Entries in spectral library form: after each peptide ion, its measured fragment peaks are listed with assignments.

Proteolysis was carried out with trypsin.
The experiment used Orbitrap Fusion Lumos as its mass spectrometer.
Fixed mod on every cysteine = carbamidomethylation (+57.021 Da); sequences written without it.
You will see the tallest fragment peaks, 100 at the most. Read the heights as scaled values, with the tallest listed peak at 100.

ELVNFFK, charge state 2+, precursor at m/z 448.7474
102.0549	9	a1
110.0713	3	?
113.0705	1	?
113.0893	1	?
119.8643	1	?
120.0806	32	immonium F
129.0656	10	?
129.1021	29	y1-H2O
130.0863	22	y1-NH3
136.0757	2	?
141.0657	9	?
147.1126	48	y1
152.1070	1	?
155.0813	2	?
169.0973	4	?
170.1174	4	?
185.1650	5	internal LV-CO
186.1241	3	internal VN-CO
197.0935	3	?
197.1282	88	?
203.1212	2	?
213.1598	2	internal LV
214.0997	1	?
214.1183	43	internal VN
215.1389	66	a2
217.0974	3	?
218.1505	2	?
225.1229	15	b2-H2O
231.1486	2	?
234.1234	24	internal NF-CO
243.1336	9	b2
245.0919	4	?
262.1183	22	internal NF
267.1486	13	internal FF-CO
276.1709	9	y2-H2O
294.1808	86	y2
295.1439	4	internal FF
296.1963	10	?
316.1648	6	?
319.1710	2	y5-NH3²⁺
324.1909	7	b3-H2O
327.2035	2	internal LVN
361.1873	27	internal VNF
364.1637	3	?
391.1882	2	?
392.1606	5	?
393.2127	7	?
401.1829	3	?
409.1863	22	internal NFF
419.1945	2	?
438.2336	3	b4-H2O
441.2490	50	y3
451.2359	3	?
463.2334	6	?
480.2568	2	?
493.2454	2	?
508.2541	2	internal VNFF
520.2520	4	?
521.2410	3	?
537.2824	2	y4-H2O
538.2653	40	y4-NH3
555.2921	100	y4
566.2618	6	?
585.3037	7	b5-H2O
637.3351	11	y5-NH3
654.3597	77	y5
665.3261	6	?
767.4449	4	y6
Match confidence: 0.99

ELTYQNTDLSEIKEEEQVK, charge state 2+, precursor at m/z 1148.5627
101.0710	16	immonium Q
129.1022	26	y1-H2O
130.0863	13	y1-NH3
136.0756	77	immonium Y
147.1127	21	y1
181.0970	15	?
197.1284	17	?
215.1387	69	a2
216.0978	13	internal NT
217.0811	7	internal TD
225.1229	31	b2-H2O
226.0819	8	?
237.1229	52	internal TY-CO
241.0812	10	?
243.1079	12	internal QN
243.1338	52	b2
246.1809	25	y2
258.1087	16	internal EQ
265.1176	35	internal TY
292.1291	43	internal YQ
298.1754	10	?
308.1605	42	?
326.1712	100	b3-H2O
327.1298	8	?
330.1670	11	internal TDL
331.1245	8	internal NTD
344.1827	58	b3
356.2286	13	y3-H2O
357.2137	18	y3-NH3
369.1368	7	?
374.2393	19	y3
387.1400	12	?
389.1460	6	?
393.1760	23	internal TYQ
406.1706	6	internal YQN
427.1786	8	?
441.1700	9	?
442.1569	22	?
443.2273	18	?
444.2129	8	?
459.1804	12	internal QNTD
461.2393	18	?
471.2268	11	?
485.2738	10	y4-H2O
489.2335	26	b4-H2O
503.2813	29	y4
507.2242	9	?
516.2059	10	?
524.2717	6	?
528.2314	6	?
533.2565	7	?
555.2399	15	?
614.3115	7	y5-H2O
617.2905	7	b5-H2O
622.2504	7	?
627.2643	8	?
629.3177	7	?
632.3241	40	y5
635.2991	9	b5
642.2711	14	?
644.2887	23	?
660.2898	6	?
715.3589	6	y12-NH3²⁺
726.3336	9	?
743.3569	39	y6-H2O
757.3737	17	?
761.3675	66	y6
771.3343	7	?
773.3629	6	?
774.3755	8	?
815.3796	6	?
832.3948	7	?
845.3833	10	?
856.4397	12	?
872.4429	10	y7-NH3
889.4614	89	y7
944.4561	7	?
958.4729	7	?
973.4473	10	?
976.9772	6	y16²⁺
1002.5469	49	y8
1030.5043	9	?
1044.4950	12	?
1072.5111	15	?
1131.5826	30	y9
1201.5995	7	y10-NH3
1218.6176	78	y10
1331.7043	57	y11
1416.6503	9	?
1446.7280	34	y12
1547.7920	15	?
1548.7715	21	?
1643.8094	12	y14-H2O
1645.7849	7	?
1661.8219	49	y14
1771.8593	30	y15-H2O
1935.9323	8	y16-NH3
2053.9863	17	y17
2279.1108	11	?
2296.1301	13	prec
Match confidence: 0.99